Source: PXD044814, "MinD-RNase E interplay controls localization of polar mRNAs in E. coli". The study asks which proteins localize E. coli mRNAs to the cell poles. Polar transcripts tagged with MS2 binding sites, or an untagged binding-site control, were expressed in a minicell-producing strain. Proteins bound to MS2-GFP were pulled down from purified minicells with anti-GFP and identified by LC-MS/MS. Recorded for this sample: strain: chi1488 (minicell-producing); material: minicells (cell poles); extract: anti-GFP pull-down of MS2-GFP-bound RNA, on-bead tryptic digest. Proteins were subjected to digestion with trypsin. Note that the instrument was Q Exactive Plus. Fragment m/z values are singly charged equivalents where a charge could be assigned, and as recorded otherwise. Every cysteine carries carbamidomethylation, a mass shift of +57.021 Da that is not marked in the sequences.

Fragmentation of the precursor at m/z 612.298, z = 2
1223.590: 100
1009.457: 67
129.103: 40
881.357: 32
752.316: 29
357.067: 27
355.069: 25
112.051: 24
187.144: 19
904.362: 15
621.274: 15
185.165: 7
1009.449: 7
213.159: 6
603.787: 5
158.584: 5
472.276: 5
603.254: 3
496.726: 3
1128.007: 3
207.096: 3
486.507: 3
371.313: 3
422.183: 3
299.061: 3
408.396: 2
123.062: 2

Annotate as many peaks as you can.
  187.144 a2
  422.183 y3
  472.276 b4
  496.726 y8-NH3++
  603.787 precursor-NH3++
  621.274 y5
  752.316 y6
  881.357 y7
  1009.457 y8
  1223.590 precursor

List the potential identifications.
  TLKEMAQSCR | very strong, 99%

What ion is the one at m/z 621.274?
Assignment for m/z 621.274: y5, i.e. the last 5 residues (AQSCR), charge 1+.

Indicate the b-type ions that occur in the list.
b4.

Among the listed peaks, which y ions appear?
y3, y5, y6, y7 and y8.